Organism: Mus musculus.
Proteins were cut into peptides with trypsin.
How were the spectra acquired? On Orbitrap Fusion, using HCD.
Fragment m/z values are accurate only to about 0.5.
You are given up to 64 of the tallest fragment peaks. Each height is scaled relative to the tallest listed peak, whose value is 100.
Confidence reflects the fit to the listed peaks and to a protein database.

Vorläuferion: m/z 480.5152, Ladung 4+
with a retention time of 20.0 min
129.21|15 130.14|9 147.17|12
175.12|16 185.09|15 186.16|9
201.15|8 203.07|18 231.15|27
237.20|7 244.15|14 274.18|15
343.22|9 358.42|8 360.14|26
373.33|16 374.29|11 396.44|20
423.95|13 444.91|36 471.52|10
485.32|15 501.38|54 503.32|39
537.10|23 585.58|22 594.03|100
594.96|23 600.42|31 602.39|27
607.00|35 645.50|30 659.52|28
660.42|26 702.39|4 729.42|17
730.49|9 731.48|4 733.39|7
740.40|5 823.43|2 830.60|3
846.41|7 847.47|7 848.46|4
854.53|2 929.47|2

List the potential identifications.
{"NLRPNRHIANMVENLK": "very strong, 99%"}

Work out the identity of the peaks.
y1-H2O at 129.21; y1 at 147.17; b10+++ at 396.44; b7++ at 444.91; y4-H2O at 485.32; b8++ at 501.38; y4 at 503.32; b9++ at 537.10; b10++ at 594.03; y5 at 602.39; b11++ at 659.52; y14++ at 846.41; y7 at 847.47; y7 iso1 at 848.46

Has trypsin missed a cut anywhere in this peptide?
Missed cleavages: 1; C-terminal to R6.

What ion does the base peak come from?
The signal at m/z 594.03 corresponds to b10++, namely the first 10 residues (NLRPNRHIAN), charge 2+.

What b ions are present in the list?
b7, b8, b9, b10 and b11.